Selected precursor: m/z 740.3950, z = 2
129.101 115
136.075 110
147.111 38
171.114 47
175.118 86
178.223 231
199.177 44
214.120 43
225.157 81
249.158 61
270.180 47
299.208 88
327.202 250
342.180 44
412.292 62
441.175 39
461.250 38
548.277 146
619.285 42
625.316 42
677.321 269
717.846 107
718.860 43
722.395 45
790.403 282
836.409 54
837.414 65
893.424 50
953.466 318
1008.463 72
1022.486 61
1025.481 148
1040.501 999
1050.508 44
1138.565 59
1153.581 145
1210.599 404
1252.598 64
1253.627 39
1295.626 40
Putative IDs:
1) GVIGISYLESSQAR: 99%
PTMs: none; Calculated monoisotopic mass: 1478.7729 Da; Precursor mass error: +1.7 ppm; Matched intensity: 69%; Backbone bonds with an ion: 9 of 13; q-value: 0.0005; From protein: Uncharacterized protein (I4F81_003035, A0ACC3BR28); Stretches of unproven order: G1-I3, S11-A13
Marked peaks: 129.101 a(2), 136.075 imm Y, 171.114 internal-IG, 175.118 y(1), 270.180 b(3), 299.208 a(4), 327.202 b(4), 461.250 y(4), 548.277 y(5), 677.321 y(6), 790.403 y(7), 953.466 y(8), 1022.486 y(9)-H2O, 1040.501 y(9), 1153.581 y(10), 1210.599 y(11)

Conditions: Biological source: Pyropia haitanensis. Sample conditions: material: thalli; treatment: desiccation to 5% relative water content. Digestion was done with trypsin. How were the spectra acquired? On Orbitrap Fusion Lumos, using HCD.